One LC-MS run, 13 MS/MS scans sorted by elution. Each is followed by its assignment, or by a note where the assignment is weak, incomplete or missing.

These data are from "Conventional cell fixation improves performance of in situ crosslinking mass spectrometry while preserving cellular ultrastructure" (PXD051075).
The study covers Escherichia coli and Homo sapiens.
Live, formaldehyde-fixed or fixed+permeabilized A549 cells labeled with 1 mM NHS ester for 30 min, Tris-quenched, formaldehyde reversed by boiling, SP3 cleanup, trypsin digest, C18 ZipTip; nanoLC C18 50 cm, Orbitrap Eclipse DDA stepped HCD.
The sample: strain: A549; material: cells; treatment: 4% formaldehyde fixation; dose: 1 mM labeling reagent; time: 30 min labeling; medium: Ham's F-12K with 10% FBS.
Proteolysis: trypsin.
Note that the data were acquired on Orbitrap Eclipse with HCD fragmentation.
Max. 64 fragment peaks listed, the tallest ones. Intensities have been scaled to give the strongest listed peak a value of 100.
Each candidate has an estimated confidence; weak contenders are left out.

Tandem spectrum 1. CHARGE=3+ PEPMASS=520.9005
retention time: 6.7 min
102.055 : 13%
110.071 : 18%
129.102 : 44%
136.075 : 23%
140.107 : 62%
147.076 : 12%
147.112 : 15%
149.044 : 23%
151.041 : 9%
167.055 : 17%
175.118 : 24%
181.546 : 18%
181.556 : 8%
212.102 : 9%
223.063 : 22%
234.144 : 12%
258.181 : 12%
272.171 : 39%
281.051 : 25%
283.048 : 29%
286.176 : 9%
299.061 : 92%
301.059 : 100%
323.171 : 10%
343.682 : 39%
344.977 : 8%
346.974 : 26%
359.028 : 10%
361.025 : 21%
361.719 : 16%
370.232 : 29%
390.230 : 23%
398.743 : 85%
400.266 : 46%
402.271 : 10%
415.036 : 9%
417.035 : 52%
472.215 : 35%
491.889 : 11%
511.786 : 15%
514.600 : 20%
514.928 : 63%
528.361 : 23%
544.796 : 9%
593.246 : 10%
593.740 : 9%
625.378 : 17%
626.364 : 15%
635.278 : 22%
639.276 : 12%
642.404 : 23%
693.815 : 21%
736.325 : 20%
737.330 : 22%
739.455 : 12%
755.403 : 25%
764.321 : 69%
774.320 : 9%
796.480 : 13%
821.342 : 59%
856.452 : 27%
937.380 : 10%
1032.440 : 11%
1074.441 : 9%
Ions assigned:
| m/z | ion |
|---|---|
| 147.112 | y1 +K |
| 234.144 | y2 +S |
| 774.320 | y6 |
| 937.380 | y7 +Y |
| 1074.441 | y8 +H |
| 693.815 | y10^2 +K(prop)Q |
| 737.330 | y11^2 +S |
| 491.889 | y11^3 |
| 129.102 | y1-H2O |
| 593.246 | y9-NH3^2 |
| 147.076 | a2 |
| 102.055 | imm. E |
| 110.071 | imm. H |
| 136.075 | imm. Y |
First choice: SSK(prop)QHYNC(cam)EHSK
Confidence: tentative
Other contenders: none in contention

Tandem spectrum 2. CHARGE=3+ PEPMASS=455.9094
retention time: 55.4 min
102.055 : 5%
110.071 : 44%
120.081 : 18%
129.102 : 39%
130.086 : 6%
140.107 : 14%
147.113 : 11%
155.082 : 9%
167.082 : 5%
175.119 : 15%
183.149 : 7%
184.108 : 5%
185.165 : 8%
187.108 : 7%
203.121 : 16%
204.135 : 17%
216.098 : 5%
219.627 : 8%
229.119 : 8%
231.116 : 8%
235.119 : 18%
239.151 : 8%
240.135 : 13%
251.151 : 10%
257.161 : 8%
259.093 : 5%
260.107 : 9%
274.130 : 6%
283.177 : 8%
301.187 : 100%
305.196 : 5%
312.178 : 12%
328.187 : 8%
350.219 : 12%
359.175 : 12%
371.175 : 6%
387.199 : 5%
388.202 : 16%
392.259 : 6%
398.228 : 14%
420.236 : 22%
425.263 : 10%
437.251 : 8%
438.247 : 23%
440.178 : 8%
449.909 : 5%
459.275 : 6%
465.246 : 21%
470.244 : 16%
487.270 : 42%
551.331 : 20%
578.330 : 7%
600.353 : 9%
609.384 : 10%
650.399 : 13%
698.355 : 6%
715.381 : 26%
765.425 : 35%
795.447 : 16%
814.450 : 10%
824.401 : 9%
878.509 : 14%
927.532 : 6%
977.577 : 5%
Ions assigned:
| m/z | ion |
|---|---|
| 175.119 | y1 +R |
| 312.178 | y2 +H |
| 425.263 | y3 +L |
| 609.384 | y4 +K(prop) |
| 305.196 | y4^2 |
| 795.447 | y6 +GE |
| 398.228 | y6^2 |
| 440.178 | b4-H2O |
| 449.909 | precursor-H2O^3 |
| 102.055 | imm. E |
| 110.071 | imm. H |
First choice: QAEEIGEK(prop)LHR
Confidence: leaning
Other contenders: none in contention

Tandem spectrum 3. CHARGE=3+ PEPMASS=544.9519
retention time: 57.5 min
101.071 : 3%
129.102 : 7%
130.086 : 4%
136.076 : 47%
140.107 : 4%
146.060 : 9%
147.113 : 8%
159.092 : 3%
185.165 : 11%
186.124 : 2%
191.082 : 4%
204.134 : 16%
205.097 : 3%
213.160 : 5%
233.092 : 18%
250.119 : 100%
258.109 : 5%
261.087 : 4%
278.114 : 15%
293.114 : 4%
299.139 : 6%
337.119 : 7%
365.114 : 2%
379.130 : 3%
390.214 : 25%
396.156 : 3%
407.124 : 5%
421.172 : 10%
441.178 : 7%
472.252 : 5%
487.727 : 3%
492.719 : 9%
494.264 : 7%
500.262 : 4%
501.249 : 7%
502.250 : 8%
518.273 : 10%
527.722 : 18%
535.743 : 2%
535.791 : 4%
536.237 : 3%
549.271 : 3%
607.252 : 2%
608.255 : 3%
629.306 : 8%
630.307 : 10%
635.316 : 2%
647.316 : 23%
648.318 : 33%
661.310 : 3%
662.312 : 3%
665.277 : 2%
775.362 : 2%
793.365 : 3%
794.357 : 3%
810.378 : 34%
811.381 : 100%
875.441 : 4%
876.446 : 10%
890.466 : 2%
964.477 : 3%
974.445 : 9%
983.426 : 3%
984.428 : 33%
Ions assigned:
| m/z | ion |
|---|---|
| 147.113 | y1 +K |
| 549.271 | y4 +C(cam)EI |
| 964.477 | y8 |
| 129.102 | y1-H2O |
| 130.086 | y1-NH3 |
First choice: K(prop)FHTVSGSK(prop)C(cam)EIK
Confidence: tentative
Other contenders: none in contention

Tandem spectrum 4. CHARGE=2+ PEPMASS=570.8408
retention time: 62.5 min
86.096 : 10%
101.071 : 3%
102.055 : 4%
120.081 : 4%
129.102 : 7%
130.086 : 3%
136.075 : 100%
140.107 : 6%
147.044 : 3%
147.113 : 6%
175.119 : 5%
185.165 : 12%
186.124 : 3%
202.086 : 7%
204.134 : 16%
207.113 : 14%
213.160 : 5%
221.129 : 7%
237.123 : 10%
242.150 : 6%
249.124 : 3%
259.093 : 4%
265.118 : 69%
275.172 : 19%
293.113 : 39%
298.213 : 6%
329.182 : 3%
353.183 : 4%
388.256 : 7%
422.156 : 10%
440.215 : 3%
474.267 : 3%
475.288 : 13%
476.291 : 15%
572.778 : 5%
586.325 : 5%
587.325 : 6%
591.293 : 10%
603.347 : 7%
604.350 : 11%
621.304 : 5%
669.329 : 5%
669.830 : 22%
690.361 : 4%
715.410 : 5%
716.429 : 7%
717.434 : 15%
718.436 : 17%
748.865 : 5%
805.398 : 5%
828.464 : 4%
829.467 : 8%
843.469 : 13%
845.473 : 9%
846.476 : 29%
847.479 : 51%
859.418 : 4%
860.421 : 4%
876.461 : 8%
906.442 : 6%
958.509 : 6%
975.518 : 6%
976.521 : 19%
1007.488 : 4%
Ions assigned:
| m/z | ion |
|---|---|
| 175.119 | y1 +R |
| 474.267 | y4 +ALD |
| 715.410 | y6 +QI |
| 843.469 | y7 +Q |
| 298.213 | b2 +IK(prop) |
| 86.096 | imm. L/I |
| 101.071 | imm. Q |
First choice: IK(prop)QQIALDR
Confidence: doubtful
Other contenders: none in contention

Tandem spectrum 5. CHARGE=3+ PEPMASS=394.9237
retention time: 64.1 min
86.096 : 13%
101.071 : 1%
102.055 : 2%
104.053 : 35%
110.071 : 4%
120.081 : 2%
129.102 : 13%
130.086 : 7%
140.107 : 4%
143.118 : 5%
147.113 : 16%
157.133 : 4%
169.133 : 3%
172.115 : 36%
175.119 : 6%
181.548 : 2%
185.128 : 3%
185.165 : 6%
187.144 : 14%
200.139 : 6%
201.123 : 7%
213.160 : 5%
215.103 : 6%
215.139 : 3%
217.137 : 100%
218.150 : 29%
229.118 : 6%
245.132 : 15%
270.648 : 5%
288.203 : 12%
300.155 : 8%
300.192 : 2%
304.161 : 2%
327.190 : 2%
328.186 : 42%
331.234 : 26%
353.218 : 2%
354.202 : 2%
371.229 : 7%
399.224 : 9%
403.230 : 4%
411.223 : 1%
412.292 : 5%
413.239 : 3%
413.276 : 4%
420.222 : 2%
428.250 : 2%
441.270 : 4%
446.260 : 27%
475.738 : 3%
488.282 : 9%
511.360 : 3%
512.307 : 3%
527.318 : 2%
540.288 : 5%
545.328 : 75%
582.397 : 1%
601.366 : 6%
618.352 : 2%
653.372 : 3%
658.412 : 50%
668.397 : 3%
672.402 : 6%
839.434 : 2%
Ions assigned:
| m/z | ion |
|---|---|
| 175.119 | y1 +R |
| 304.161 | y2 +E |
| 488.282 | y3 +K(prop) |
| 601.366 | y4 +L |
| 672.402 | y5 +A |
| 200.139 | b2 +KA |
| 412.292 | b4 +VL |
| 511.360 | b5 +V |
| 582.397 | b6 +A |
| 86.096 | imm. L/I |
| 102.055 | imm. E |
First choice: KAVLVALK(prop)ER
Confidence: tentative
Other contenders: none in contention

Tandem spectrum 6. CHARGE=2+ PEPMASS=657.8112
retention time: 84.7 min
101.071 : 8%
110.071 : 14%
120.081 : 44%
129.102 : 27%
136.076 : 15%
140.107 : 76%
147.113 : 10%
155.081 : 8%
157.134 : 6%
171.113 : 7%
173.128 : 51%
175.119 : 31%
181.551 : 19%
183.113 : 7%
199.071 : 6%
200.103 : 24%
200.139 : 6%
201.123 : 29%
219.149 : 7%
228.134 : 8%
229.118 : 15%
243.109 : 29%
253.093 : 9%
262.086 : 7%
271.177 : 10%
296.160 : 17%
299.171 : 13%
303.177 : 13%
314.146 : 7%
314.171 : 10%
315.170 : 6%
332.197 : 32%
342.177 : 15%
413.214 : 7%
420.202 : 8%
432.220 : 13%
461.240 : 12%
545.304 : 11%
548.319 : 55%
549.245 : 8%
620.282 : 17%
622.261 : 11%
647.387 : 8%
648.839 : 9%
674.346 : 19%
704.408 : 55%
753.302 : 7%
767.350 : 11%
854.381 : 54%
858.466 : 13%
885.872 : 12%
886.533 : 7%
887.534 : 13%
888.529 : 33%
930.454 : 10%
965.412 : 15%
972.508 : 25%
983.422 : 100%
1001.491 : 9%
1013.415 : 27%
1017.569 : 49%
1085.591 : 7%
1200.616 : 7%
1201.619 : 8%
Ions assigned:
| m/z | ion |
|---|---|
| 175.119 | y1 +R |
| 420.202 | y3 +MN |
| 549.245 | y4 +E |
| 620.282 | y5 +A |
| 767.350 | y6 +F |
| 854.381 | y7 +S |
| 983.422 | y8 +E |
| 332.197 | b2 +FK(prop) |
| 461.240 | b3 +E |
| 965.412 | y8-H2O |
| 315.170 | b2-NH3 |
| 120.081 | imm. F |
First choice: FK(prop)ESFAEMNR
Confidence: fairly confident
Other contenders: none in contention
Modified residues: propionylation on K2 | Elemental formula: C58H87N15O18S | Matched intensity: 28% | Backbone bonds with an ion: 7 of 9 | Species: Homo sapiens

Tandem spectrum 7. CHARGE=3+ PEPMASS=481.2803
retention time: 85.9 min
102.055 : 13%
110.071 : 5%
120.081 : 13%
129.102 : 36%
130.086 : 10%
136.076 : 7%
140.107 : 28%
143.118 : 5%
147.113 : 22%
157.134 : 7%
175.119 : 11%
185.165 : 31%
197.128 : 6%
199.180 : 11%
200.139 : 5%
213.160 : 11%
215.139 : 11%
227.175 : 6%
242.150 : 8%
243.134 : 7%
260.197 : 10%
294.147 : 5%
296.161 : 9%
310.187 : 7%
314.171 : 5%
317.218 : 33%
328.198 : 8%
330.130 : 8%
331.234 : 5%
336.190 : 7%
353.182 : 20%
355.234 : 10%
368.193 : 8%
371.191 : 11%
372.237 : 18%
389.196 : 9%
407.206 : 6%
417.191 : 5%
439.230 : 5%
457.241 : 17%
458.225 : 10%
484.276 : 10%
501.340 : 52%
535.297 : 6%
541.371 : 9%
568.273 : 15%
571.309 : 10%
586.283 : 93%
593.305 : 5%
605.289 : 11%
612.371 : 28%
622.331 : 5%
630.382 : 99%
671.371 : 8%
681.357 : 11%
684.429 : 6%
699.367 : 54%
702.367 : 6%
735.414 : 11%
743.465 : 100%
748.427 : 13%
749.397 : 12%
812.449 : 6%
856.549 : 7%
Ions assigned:
| m/z | ion |
|---|---|
| 147.113 | y1 +K |
| 260.197 | y2 +L |
| 317.218 | y3 +G |
| 501.340 | y4 +K(prop) |
| 630.382 | y5 +E |
| 743.465 | y6 +L |
| 372.237 | y6^2 |
| 856.549 | y7 +I |
| 328.198 | b4 |
| 457.241 | b5 +E |
| 586.283 | b6 +E |
| 699.367 | b7 +I |
| 812.449 | b8 +L |
| 129.102 | y1-H2O |
| 130.086 | y1-NH3 |
| 612.371 | y5-H2O |
| 120.081 | b3-H2O^2 |
| 310.187 | b4-H2O |
| 439.230 | b5-H2O |
| 568.273 | b6-H2O |
| 681.357 | b7-H2O |
| 671.371 | a7 |
| 199.180 | int IL-CO |
| 200.139 | int AK |
| 215.139 | int EI-CO |
| 227.175 | int IL |
| 242.150 | int K(prop)G |
| 243.134 | int EI |
| 296.161 | int EK(prop)-H2O |
| 314.171 | int EK(prop) |
| 330.130 | int AEE |
| 353.182 | int EK(prop)G-H2O |
| 355.234 | int K(prop)GL |
| 371.191 | int EK(prop)G |
| 458.225 | int KAEE |
| 484.276 | int LEK(prop)G |
| 102.055 | imm. E |
First choice: GAKAEEILEK(prop)GLK
Confidence: fairly confident
Other contenders: none in contention
Modified residues: propionylation on K10 | Elemental formula: C64H112N16O21 | Matched intensity: 76% | Backbone bonds with an ion: 9 of 12 | Species: Homo sapiens

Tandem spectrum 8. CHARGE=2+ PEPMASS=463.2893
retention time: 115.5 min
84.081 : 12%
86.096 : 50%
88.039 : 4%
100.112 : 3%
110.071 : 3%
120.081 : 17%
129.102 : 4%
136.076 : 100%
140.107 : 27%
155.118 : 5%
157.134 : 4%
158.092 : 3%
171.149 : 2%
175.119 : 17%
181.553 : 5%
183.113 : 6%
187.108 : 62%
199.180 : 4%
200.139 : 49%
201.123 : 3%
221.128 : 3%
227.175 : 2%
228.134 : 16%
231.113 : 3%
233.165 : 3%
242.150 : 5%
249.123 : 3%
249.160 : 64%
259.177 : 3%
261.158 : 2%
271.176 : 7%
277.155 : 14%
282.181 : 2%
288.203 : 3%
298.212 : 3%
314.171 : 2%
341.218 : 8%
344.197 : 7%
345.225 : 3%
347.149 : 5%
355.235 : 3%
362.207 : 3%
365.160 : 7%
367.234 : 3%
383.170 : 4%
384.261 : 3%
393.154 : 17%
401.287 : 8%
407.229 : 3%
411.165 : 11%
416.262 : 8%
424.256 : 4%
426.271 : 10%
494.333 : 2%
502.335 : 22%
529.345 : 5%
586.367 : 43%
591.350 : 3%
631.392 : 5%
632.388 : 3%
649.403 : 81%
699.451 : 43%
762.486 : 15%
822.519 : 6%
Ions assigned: none made
First choice: no peptide assigned

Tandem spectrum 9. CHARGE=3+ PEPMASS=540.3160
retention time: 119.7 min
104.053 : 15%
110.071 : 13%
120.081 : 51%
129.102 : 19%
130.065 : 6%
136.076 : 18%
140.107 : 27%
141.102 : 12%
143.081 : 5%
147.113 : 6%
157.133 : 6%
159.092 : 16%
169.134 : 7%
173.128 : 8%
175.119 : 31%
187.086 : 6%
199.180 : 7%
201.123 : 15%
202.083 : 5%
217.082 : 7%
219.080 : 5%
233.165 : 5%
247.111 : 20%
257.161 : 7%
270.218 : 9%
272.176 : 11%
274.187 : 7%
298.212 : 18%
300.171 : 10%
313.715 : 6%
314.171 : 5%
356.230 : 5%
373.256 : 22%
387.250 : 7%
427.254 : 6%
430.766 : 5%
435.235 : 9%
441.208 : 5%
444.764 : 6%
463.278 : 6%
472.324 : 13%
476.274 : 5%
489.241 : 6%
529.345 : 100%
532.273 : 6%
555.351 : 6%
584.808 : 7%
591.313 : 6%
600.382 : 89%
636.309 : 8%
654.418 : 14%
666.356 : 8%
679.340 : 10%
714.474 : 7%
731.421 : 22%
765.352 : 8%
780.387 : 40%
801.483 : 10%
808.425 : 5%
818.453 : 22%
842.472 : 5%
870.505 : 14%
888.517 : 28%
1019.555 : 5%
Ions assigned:
| m/z | ion |
|---|---|
| 175.119 | y1 +R |
| 274.187 | y2 +V |
| 373.256 | y3 +V |
| 472.324 | y4 +V |
| 529.345 | y5 +G |
| 600.382 | y6 +A |
| 731.421 | y7 +M |
| 818.453 | y8 +S |
| 298.212 | b2 +K(prop)L |
| 555.351 | b4 +KE |
| 654.418 | b5 +V |
| 801.483 | b6 +F |
| 888.517 | b7 +S |
| 444.764 | b7^2 |
| 1019.555 | b8 +M |
| 257.161 | y2-NH3 |
| 356.230 | y3-NH3 |
| 870.505 | b7-H2O |
| 157.133 | a1 |
| 270.218 | a2 |
| 219.080 | int SM |
| 104.053 | imm. M |
| 120.081 | imm. F |
First choice: K(prop)LKEVFSMAGVVVR
Confidence: tentative
Other contenders: KLK(prop)EVFSMAGVVVR [tentative]
Too few site-determining ions to place the modification firmly.
Species: Homo sapiens

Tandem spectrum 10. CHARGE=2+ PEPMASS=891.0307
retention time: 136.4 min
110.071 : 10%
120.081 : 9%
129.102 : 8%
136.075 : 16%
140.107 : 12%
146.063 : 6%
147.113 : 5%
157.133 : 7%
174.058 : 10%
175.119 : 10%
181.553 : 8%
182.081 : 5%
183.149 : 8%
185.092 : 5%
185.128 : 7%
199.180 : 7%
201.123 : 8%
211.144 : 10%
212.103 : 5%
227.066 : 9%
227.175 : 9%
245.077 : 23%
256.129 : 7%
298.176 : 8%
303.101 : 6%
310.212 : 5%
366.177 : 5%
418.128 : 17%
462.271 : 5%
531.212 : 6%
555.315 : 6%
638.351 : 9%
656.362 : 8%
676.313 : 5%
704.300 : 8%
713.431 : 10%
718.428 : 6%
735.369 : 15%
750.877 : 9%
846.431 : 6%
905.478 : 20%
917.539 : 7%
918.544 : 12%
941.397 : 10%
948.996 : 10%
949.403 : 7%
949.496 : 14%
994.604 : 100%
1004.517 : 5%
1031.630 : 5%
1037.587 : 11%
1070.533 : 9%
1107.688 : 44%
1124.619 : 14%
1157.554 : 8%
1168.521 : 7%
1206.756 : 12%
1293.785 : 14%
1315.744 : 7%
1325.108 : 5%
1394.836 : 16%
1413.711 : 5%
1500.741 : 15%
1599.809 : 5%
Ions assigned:
| m/z | ion |
|---|---|
| 175.119 | y1 +R |
| 713.431 | y7 |
| 994.604 | y9 +PK(prop) |
| 1107.688 | y10 +L |
| 1206.756 | y11 +V |
| 1293.785 | y12 +S |
| 1394.836 | y13 +T |
| 256.129 | b3-H2O |
| 656.362 | b7-H2O |
| 310.212 | int VLP |
First choice: ATTITSVLPK(prop)PALVASR
Confidence: tentative
Other contenders: none in contention

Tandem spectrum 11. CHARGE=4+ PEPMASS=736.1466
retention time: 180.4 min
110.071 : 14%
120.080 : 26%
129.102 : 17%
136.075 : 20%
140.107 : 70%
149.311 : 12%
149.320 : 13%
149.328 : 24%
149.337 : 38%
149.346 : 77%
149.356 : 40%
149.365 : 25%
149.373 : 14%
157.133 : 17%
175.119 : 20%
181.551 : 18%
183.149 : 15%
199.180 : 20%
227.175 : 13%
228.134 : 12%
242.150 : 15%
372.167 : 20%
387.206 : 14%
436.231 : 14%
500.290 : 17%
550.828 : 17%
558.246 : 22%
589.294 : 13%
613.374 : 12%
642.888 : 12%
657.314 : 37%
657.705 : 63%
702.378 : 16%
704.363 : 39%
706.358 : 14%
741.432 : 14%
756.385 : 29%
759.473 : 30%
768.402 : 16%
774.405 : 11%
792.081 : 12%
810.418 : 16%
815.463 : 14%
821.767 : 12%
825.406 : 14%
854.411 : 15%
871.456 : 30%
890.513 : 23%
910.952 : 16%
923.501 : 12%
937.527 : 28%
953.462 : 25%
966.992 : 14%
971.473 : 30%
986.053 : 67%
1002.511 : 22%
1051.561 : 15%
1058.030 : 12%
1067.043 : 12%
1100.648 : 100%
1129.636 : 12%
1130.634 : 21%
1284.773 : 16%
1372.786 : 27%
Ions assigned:
| m/z | ion |
|---|---|
| 175.119 | y1 +R |
| 759.473 | y6 |
| 890.513 | y7 +M |
| 1100.648 | y9 +PL |
| 550.828 | y9^2 |
| 1284.773 | y10 +K(prop) |
| 642.888 | y10^2 |
| 937.527 | y15^2 |
| 986.053 | y16^2 +P |
| 657.705 | y16^3 |
| 372.167 | b3 +YAH |
| 558.246 | b4 +W |
| 657.314 | b5 +V |
| 756.385 | b6 +V |
| 971.473 | b8 +SQ |
| 825.406 | b7-H2O |
| 953.462 | b8-H2O |
| 774.405 | int PDTYLK(prop) |
| 110.071 | imm. H |
| 136.075 | imm. Y |
First choice: YAHWVVSQPPDTYLK(prop)PLMTELLKR
Confidence: tentative
Other contenders: none in contention

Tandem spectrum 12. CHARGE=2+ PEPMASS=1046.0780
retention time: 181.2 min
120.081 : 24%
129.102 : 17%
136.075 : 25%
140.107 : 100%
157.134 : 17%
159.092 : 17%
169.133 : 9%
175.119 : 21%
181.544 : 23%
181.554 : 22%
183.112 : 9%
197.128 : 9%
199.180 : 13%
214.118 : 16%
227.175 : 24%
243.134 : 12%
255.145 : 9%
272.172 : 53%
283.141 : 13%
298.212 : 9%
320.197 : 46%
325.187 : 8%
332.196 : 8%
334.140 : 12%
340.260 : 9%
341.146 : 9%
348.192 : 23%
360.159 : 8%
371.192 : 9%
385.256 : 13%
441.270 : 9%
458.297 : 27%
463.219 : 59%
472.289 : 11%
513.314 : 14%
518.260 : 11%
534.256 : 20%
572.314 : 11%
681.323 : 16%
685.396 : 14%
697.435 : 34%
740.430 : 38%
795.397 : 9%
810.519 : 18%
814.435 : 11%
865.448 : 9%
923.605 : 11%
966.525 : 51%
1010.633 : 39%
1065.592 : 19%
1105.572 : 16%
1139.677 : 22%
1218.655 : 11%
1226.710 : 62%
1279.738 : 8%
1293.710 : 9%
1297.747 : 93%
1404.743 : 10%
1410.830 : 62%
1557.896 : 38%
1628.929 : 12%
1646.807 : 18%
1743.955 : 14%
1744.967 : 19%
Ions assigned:
| m/z | ion |
|---|---|
| 175.119 | y1 +R |
| 272.172 | y2 +P |
| 385.256 | y3 +I |
| 513.314 | y4 +Q |
| 697.435 | y5 +K(prop) |
| 810.519 | y6 +I |
| 923.605 | y7 +L |
| 1010.633 | y8 +S |
| 1139.677 | y9 +E |
| 1226.710 | y10 +S |
| 1297.747 | y11 +A |
| 1410.830 | y12 +L |
| 1557.896 | y13 +F |
| 1628.929 | y14 +A |
| 1743.955 | y15 +D |
| 348.192 | b2 +K(prop)Y |
| 463.219 | b3 +D |
| 534.256 | b4 +A |
| 681.323 | b5 +F |
| 865.448 | b7 +LA |
| 255.145 | y2-NH3 |
| 1279.738 | y11-H2O |
| 157.134 | a1 |
| 320.197 | a2 |
| 199.180 | int LI-CO |
| 227.175 | int LI |
| 298.212 | int IK(prop) |
| 332.196 | int AFL |
| 334.140 | int DAF |
| 120.081 | imm. F |
| 136.075 | imm. Y |
| 1744.967 | y15 isotope |
First choice: K(prop)YDAFLASESLIK(prop)QIPR
Confidence: fairly confident
Other contenders: none in contention
Modified residues: propionylation on K1 and propionylation on K13 | Elemental formula: C97H155N23O28 | Matched intensity: 60% | Backbone bonds with an ion: 15 of 16 | Species: Homo sapiens

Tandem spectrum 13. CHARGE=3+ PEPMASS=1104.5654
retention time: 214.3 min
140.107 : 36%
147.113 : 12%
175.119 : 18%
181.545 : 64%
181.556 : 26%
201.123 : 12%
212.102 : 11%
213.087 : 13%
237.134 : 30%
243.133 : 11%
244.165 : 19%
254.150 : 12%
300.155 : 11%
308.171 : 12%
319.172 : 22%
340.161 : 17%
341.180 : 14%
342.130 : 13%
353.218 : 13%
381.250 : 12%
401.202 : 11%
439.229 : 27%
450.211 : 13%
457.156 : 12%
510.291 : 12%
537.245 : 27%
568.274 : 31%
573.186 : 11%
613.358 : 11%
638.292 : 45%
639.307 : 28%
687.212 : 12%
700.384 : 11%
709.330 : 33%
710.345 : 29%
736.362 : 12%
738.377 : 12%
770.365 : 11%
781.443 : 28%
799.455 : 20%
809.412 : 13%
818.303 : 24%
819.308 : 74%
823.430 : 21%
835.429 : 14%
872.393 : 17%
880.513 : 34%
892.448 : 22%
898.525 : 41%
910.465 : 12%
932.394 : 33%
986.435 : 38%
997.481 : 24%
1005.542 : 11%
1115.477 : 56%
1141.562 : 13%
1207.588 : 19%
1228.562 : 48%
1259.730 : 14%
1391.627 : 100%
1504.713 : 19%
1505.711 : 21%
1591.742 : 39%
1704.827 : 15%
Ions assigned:
| m/z | ion |
|---|---|
| 175.119 | y1 +R |
| 319.172 | y3 +GS |
| 450.211 | y4 +M |
| 537.245 | y5 +S |
| 638.292 | y6 +T |
| 709.330 | y7 +A |
| 872.393 | y8 +Y |
| 986.435 | y9 +N |
| 1115.477 | y10 +E |
| 1228.562 | y11 +L |
| 1391.627 | y12 +Y |
| 1504.713 | y13 +I |
| 1591.742 | y14 +S |
| 1704.827 | y15 +L |
| 1207.588 | y24^2 |
| 613.358 | b5 |
| 700.384 | b6 +S |
| 799.455 | b7 +V |
| 898.525 | b8 +V |
| 781.443 | b7-H2O |
| 880.513 | b8-H2O |
| 201.123 | int LS |
| 212.102 | int PGG |
| 243.133 | int LE |
| 254.150 | int VPG |
| 300.155 | int AVE |
| 340.161 | int PGGGA |
| 353.218 | int VVPG |
| 401.202 | int ESK(prop) |
| 439.229 | int PGGGAV |
| 1505.711 | y13 isotope |
First choice: VLESK(prop)SVVPGGGAVEAALSIYLENYATSMGSR
Confidence: fairly confident
Other contenders: none in contention
Modified residues: propionylation on K5 | Elemental formula: C145H235N37O49S | Matched intensity: 53% | Backbone bonds with an ion: 18 of 31 | Species: Homo sapiens